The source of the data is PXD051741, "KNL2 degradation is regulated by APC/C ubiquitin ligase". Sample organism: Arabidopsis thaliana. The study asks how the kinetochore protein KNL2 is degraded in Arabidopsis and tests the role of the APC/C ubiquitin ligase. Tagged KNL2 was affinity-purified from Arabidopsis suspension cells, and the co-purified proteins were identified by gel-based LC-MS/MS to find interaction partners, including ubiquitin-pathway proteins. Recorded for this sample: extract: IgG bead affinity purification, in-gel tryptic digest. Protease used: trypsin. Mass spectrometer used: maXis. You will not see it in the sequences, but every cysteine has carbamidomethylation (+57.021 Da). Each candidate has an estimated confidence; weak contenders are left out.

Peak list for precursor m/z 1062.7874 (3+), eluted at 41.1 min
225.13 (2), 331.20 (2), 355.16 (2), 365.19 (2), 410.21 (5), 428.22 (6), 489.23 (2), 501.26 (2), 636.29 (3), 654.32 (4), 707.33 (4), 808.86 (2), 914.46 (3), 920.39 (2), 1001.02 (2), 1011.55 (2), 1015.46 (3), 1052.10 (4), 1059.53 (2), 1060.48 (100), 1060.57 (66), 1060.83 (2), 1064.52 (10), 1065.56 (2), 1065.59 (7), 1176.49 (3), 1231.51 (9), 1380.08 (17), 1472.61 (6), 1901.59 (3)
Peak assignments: {"808.86": "y14^2", "1231.51": "y21^2", "1380.08": "y24^2", "1472.61": "y26^2", "428.22": "b4", "654.32": "b6", "225.13": "b2-H2O", "410.21": "b4-H2O", "636.29": "b6-H2O", "707.33": "b7-H2O"}
Candidates, best first:
1. EIANPEAAEEEEEEDVNPSEVDREEDGR (60%)
2. anything else (40%)
Precursor neutral mass: 3185.340 Da